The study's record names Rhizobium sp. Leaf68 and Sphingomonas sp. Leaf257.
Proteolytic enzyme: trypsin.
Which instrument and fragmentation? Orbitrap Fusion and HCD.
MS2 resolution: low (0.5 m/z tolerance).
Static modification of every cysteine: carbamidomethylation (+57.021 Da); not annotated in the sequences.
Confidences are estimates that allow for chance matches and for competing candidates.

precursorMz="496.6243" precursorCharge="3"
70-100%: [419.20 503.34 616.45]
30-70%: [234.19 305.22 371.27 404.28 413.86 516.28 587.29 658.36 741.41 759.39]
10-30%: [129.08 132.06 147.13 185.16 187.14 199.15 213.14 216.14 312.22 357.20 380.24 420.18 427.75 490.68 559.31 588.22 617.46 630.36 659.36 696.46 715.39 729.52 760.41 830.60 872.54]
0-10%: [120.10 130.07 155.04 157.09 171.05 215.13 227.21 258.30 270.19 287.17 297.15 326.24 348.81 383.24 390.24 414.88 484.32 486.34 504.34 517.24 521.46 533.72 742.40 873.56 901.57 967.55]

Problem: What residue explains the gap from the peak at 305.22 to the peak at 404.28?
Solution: Peak-to-peak difference 99.06; matches valine (V), residue mass 99.07.

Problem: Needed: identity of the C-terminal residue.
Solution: K = lysine.

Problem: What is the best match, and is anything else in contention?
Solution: RFDPAATLLVVASK
Confidence in the match: confident
Not ruled out: nothing close

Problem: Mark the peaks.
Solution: 120.10 immonium F; 129.08 y1-18 or a1; 147.13 y1; 216.14 y2-18; 234.19 y2; 305.22 y3; 371.27 b7-18^2+; 380.24 b7^2+; 404.28 y4; 419.20 b3; 420.18 b3 iso1; 427.75 b8-18^2+; 484.32 b9-18^2+; 486.34 y5-17; 490.68 prec-18^3+; 503.34 y5; 504.34 y5 iso1; 516.28 b4; 517.24 b4 iso1; 559.31 a5; 587.29 b5; 588.22 b5 iso1; 616.45 y6; 617.46 y6 iso1; 630.36 a6; 658.36 b6; 659.36 b6 iso1; 729.52 y7; 741.41 b7-18; 742.40 b7-18 iso1; 759.39 b7; 760.41 b7 iso1; 830.60 y8; 872.54 b8; 873.56 b8 iso1; 901.57 y9; 967.55 b9-18

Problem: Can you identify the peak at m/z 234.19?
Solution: For m/z 234.19, the assignment is y2: the last 2 residues (SK), charge 1+.

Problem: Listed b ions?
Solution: b3, b4, b5, b6, b7 and b8.